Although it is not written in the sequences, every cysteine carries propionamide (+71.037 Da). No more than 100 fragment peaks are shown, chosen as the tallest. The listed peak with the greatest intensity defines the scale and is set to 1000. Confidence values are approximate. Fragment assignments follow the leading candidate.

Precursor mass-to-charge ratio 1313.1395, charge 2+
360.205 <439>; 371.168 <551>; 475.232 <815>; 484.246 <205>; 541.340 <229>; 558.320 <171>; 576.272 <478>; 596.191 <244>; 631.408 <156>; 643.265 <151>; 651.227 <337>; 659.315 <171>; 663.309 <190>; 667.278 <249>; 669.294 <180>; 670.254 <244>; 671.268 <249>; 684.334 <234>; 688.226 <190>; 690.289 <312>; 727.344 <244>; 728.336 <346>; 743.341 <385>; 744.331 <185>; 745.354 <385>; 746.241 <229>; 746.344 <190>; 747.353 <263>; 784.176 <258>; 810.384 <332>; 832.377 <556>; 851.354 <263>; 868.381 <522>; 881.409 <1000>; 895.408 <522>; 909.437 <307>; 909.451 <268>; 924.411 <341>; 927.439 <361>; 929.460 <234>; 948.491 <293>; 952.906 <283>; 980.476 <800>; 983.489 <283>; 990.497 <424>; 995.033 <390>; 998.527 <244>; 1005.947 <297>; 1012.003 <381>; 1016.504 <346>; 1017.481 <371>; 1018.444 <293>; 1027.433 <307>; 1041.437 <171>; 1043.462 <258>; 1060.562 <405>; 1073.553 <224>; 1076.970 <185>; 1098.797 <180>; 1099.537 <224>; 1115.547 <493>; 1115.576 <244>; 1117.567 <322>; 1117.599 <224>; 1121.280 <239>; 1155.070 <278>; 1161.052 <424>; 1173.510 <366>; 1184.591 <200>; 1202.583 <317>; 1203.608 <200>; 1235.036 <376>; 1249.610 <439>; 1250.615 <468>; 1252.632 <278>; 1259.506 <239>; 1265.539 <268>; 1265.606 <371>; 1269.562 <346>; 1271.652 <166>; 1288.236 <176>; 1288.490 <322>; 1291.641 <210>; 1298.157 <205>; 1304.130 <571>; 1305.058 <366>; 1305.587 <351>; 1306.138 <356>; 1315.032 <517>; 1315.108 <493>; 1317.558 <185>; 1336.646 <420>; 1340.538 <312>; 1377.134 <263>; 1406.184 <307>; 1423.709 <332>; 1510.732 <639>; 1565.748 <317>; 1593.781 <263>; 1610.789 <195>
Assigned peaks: 360.21 -> y3, 371.17 -> b3, 475.23 -> y4, 576.27 -> y5, 663.31 -> y6, 727.34 -> b7-H2O, 745.35 -> b7, 747.35 -> y15-NH3++, 810.38 -> y7, 832.38 -> b8, 881.41 -> y8, 927.44 -> b9-H2O, 980.48 -> y9, 1016.50 -> b10, 1115.58 -> b11, 1184.59 -> b12-H2O, 1202.58 -> b12, 1249.61 -> y12, 1250.62 -> y12 M+1, 1304.13 -> precursor-H2O++, 1336.65 -> y13, 1423.71 -> y14, 1510.73 -> y15
Interpretation: NQQSSSLSLAVSSSPTAVAFSTN[+0.9840]GQR
Assignment confidence: 95%
Modified residues: deamidation on N23
Precursor mass error: -1.3 ppm
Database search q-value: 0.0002
Organism: Homo sapiens

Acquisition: This one is from Homo sapiens. Experimental condition: material: cerebral cortex; clinical group: Alzheimer disease; extract: sarkosyl-insoluble fraction. Cleaved with trypsin. Spectra from timsTOF Pro.